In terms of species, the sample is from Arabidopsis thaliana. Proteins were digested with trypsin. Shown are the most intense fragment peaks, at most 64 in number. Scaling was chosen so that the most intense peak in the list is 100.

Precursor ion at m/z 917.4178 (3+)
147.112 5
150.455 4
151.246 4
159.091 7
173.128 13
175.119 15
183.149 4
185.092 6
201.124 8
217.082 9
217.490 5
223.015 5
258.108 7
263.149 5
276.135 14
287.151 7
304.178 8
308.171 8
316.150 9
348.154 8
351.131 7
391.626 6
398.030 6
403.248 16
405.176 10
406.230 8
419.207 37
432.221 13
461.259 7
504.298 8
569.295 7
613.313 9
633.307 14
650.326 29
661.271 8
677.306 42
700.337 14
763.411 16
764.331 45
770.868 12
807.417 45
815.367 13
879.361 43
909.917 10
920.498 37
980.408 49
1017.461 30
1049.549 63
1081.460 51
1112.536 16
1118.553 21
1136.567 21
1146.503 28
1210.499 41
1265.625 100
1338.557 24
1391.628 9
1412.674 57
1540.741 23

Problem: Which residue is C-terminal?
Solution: Arginine, written R.

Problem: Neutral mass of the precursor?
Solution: Using (m/z − 1.00728) × 3, the mass is 2749.232 Da.

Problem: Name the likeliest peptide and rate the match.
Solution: FRVPSGYLESEFQETTDSGSNPM(ox)R (confidence 0.99)

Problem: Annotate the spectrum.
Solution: 175.119 y1; 419.207 y3; 677.306 y6; 764.331 y7; 879.361 y8; 980.408 y9; 1081.460 y10; 1210.499 y11; 1338.557 y12; 304.178 b2; 403.248 b3; 807.417 b7; 920.498 b8; 1049.549 b9; 1136.567 b10; 1265.625 b11; 633.307 b11++; 1412.674 b12; 1540.741 b13; 770.868 b13++; 700.337 y7-CH4SO; 815.367 y8-CH4SO; 1017.461 y10-CH4SO; 1146.503 y11-CH4SO; 661.271 y12-NH3++; 287.151 b2-NH3; 1118.553 b10-H2O; 185.092 int(PS); 217.082 int(ES); 258.108 int(QE); 276.135 int(FQ); 405.176 int(EFQ)

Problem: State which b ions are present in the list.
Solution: b2, b3, b7, b8, b9, b10, b11, b12 and b13.